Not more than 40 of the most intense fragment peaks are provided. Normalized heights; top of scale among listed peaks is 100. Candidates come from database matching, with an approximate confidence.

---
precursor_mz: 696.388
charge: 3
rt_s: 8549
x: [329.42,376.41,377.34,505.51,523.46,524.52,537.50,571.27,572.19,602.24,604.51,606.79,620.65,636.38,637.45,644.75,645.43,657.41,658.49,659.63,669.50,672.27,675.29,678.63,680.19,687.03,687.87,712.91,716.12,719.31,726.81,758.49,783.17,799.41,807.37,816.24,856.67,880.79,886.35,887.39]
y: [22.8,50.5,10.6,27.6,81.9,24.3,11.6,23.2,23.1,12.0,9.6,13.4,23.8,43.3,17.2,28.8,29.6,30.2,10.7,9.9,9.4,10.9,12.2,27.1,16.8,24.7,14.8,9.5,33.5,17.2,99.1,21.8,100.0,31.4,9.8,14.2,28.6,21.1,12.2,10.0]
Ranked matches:
#1 DIVEDPDK(+229.16)FYIFK(+229.16) (prob. 0.99)
Mods: a TMT 6/10/11-plex tag on K8 and a TMT 6/10/11-plex tag on K13
Theoretical neutral mass: 2086.1392 Da
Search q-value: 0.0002
From protein: Sarcalumenin (Srl, Q7TQ48)
Residues: 369-381
Organism: Mus musculus
Order not shown by the fragments: D1-I2, P6-K8
Labelled peaks: 376.41: y1, 377.34: y1 iso1, 523.46: y2, 524.52: y2 iso1, 571.27: b8^2, 620.65: y11^3, 636.38: y3, 637.45: y3 iso1, 644.75: b9^2, 726.81: b10^2, 758.49: y8^2, 783.17: b11^2, 799.41: y4, 816.24: y9^2, 856.67: b12^2, 880.79: y10^2

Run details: Species: Mus musculus. Sample details: strain: C2C12; material: myoblast cells; treatment: APEX-galectin-1 proximity labeling; extract: streptavidin enrichment of biotinylated proteins. Protease: trypsin. Spectra from Orbitrap Fusion, fragmentation method CID. Expect fragment mass errors of up to 0.5 m/z.